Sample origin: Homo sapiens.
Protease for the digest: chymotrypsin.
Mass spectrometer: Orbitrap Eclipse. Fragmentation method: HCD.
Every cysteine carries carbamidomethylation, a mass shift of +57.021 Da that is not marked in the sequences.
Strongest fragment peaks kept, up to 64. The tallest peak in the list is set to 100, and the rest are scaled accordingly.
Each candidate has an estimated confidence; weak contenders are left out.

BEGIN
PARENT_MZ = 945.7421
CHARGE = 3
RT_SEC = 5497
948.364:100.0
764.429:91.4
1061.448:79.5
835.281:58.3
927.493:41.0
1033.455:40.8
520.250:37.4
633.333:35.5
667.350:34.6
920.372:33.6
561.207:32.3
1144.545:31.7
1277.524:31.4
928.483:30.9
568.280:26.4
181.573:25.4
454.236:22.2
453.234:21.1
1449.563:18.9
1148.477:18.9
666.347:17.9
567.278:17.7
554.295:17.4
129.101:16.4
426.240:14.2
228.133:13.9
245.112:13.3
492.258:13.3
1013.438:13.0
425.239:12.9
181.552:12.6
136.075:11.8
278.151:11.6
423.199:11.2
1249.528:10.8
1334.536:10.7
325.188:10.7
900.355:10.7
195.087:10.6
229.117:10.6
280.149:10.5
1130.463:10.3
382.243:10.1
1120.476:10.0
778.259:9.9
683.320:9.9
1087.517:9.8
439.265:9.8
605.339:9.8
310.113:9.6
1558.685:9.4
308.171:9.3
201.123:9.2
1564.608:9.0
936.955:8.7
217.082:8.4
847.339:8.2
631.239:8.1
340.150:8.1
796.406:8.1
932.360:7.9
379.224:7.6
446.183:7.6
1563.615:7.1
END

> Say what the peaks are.
y3 (382.243), y4 (439.265), y5 (554.295), y7 (764.429), y8 (927.493), y9 (1087.517), y10 (1144.545), y14 (1558.685), b3 (446.183), b4 (561.207), b6 (778.259), b7 (835.281), b8 (948.364), b9 (1061.448), b10 (1148.477), b11 (1277.524), b12 (1334.536), b13 (1449.563), b14 (1563.615), y6-18(2+) (325.188), b10-18 (1130.463), a8 (920.372), a9 (1033.455), a11 (1249.528), int(GH) (195.087), int(LS) (201.123), int(SE) (217.082), int(GGL) (228.133), int(LD) (229.117), int(GHI) (308.171), int(DGH) (310.113), int(LDGH) (423.199), int(PLDGH) (520.250), int(PLDGHI) (633.333), immonium Y (136.075), b14+i (1564.608)

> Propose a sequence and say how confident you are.
#1 RCEDCGGLLSEGDNQGCYPLDGHIL (confidence 0.99)